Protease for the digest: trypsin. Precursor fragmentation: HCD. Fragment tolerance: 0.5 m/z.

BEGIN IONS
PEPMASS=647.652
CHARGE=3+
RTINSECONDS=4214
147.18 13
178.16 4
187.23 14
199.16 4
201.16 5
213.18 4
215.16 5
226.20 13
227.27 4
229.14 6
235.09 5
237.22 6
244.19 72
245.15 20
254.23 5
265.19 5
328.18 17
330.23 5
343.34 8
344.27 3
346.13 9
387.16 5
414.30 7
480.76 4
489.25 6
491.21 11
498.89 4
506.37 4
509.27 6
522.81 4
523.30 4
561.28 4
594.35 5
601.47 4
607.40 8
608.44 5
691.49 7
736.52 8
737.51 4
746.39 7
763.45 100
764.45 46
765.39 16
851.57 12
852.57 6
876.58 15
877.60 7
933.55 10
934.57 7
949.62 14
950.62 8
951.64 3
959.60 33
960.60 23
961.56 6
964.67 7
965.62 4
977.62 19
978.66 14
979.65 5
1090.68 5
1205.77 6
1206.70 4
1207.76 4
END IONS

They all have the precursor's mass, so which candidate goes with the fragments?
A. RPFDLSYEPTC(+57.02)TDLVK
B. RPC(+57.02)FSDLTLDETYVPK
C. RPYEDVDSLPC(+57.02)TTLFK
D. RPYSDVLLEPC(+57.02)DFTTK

It's B: RPC(+57.02)FSDLTLDETYVPK. The b and y ions that match come to 6 for A, 17 for B, 3 for C and 3 for D.

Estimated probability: 99%
Peak labels: 147.18 [y1] | 226.20 [a2 or y2-H2O] | 237.22 [b2-NH3] | 244.19 [y2] | 254.23 [b2] | 343.34 [y3] | 414.30 [b3] | 506.37 [y4] | 561.28 [b4] | 594.35 [b10-H2O²⁺] | 607.40 [y5] | 736.52 [y6] | 737.51 [y6 13C] | 746.39 [b6-NH3] | 763.45 [b6] | 764.45 [b6 13C] | 851.57 [y7] | 852.57 [y7 13C] | 876.58 [b7] | 877.60 [b7 13C] | 949.62 [a8] | 959.60 [b8-H2O] | 960.60 [b8-H2O 13C] | 964.67 [y8] | 965.62 [y8 13C] | 977.62 [b8] | 978.66 [b8 13C] | 1090.68 [b9] | 1205.77 [b10] | 1206.70 [b10 13C]